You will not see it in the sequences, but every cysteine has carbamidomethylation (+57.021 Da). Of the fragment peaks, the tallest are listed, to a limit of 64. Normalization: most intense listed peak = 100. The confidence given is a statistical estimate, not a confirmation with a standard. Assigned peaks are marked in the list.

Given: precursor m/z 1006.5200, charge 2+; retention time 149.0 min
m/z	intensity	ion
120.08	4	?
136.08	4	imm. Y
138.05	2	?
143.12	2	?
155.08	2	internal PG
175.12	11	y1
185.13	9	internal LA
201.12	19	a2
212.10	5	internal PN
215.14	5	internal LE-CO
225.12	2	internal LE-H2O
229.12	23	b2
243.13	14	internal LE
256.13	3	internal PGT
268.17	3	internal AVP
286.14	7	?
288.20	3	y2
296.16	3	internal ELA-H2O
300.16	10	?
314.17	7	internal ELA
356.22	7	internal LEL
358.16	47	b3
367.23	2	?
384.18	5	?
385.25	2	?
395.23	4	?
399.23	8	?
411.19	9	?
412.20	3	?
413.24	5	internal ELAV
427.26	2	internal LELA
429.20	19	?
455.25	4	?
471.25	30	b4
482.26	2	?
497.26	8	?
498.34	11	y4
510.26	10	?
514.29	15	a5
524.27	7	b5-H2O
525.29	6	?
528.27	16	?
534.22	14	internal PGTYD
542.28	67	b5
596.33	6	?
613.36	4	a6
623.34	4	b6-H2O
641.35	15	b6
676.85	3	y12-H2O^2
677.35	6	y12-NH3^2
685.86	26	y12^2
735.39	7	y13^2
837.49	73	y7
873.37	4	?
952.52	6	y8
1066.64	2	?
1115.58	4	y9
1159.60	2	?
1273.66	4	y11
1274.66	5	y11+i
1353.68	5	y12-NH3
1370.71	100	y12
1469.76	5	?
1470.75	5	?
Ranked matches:
1. DLELAVPGTYDPNQPIIR via the M+1 peak [0.90]
Mods: none
Bond coverage: 12 of 17
Precursor neutral mass: 2011.025 Da (M+1 peak)
Stretches of unproven order: D1-L2, G8-T9, P12-Q14, P15-I16

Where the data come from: The biological material was derived from Homo sapiens. Experimental condition: material: prostate tissue, formalin-fixed paraffin-embedded; method: Super-SILAC spike-in standard, SAX fractionation, Q Exactive; extract: whole cell protein extract, FASP digest. For digestion, trypsin was used. These are HCD spectra.